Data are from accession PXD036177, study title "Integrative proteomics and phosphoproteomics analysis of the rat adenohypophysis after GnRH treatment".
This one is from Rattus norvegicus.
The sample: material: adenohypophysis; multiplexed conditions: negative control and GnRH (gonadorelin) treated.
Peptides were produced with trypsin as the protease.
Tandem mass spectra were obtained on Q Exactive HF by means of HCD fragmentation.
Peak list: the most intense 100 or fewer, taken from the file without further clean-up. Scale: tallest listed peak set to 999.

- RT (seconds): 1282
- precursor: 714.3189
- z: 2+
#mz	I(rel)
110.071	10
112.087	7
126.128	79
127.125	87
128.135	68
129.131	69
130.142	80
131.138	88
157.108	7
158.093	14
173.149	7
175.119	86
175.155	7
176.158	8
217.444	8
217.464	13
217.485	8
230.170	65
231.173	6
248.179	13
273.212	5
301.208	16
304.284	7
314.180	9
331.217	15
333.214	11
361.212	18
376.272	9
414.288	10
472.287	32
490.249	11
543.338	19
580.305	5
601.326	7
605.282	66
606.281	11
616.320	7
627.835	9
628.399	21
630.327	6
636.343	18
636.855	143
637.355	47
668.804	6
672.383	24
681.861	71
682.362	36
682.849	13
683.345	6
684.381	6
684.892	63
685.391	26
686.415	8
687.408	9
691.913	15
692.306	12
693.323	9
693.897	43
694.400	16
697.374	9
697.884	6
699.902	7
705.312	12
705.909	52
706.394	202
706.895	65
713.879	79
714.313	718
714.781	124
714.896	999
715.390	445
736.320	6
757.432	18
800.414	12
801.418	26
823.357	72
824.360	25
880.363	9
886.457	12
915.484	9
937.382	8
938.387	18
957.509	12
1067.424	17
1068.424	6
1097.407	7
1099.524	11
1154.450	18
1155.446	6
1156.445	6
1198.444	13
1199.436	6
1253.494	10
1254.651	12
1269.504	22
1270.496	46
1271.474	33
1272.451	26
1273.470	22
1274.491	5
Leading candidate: (+229.16)-MEDSMGGC(+57.02)GVR
Match confidence: 99%
Precursor error: +1.9 ppm | Cleavages seen: 10 of 10 | Protein: Intracellular hyaluronan-binding protein 4 (Habp4, A1L1K8) | Location: 227-237 | Order not fixed by the main ion series: none
Peak identities: 112.087 (Imm-R-NH3), 126.128 (tag reporter), 127.125 (tag reporter), 128.135 (tag reporter), 129.131 (tag reporter), 130.142 (tag reporter), 131.138 (tag reporter), 157.108 (y1-H2O), 158.093 (y1-NH3), 175.119 (y1), 230.170 (tag ion), 231.173 (tag ion 13C), 314.180 (y3-NH3), 333.214 (a1), 361.212 (b1), 490.249 (b2), 605.282 (b3), 606.281 (b3 13C), 692.306 (b4), 705.312 (precursor-H2O++), 714.313 (precursor++), 736.320 (y7), 823.357 (b5), 824.360 (b5 13C), 880.363 (b6), 937.382 (b7), 938.387 (y9), 1067.424 (y10), 1068.424 (y10 13C), 1097.407 (b8), 1154.450 (b9), 1155.446 (b9 13C), 1156.445 (b9 13C2), 1253.494 (b10)